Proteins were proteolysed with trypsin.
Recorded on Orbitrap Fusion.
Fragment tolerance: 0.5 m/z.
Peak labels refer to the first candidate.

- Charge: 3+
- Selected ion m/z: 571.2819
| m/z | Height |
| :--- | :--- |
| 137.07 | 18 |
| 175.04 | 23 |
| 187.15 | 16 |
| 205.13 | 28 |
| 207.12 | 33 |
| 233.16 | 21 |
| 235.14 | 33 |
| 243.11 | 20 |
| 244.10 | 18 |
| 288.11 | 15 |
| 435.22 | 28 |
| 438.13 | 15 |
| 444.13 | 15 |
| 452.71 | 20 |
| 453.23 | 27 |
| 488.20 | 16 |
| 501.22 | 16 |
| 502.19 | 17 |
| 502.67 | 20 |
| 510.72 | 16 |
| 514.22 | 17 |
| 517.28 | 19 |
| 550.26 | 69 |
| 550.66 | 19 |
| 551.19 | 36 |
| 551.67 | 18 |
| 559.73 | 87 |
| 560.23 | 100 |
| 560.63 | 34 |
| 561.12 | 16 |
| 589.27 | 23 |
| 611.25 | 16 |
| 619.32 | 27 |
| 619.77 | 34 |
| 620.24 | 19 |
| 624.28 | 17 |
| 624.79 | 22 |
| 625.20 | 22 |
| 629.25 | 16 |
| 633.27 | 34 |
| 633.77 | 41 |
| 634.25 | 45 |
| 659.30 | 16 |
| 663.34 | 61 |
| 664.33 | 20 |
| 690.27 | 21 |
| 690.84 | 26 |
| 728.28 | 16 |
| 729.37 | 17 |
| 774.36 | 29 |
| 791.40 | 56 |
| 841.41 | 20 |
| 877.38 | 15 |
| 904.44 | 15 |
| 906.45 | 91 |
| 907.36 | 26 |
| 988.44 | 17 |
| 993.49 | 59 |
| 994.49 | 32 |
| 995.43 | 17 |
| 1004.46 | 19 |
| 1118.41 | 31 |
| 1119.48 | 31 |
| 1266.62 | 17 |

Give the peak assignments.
[(187.15, "y2-H2O"), (205.13, "y2"), (452.71, "b7++"), (502.67, "b8++"), (514.22, "b4"), (560.23, "b9++"), (611.25, "b5-H2O"), (624.28, "b10-H2O++"), (629.25, "b5"), (633.77, "b10++"), (690.27, "b11++"), (729.37, "a6"), (904.44, "b7"), (1118.41, "b9")]

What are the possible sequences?
KDRNDQFVDFIEVS
Conf.: 99%
Other candidates: none found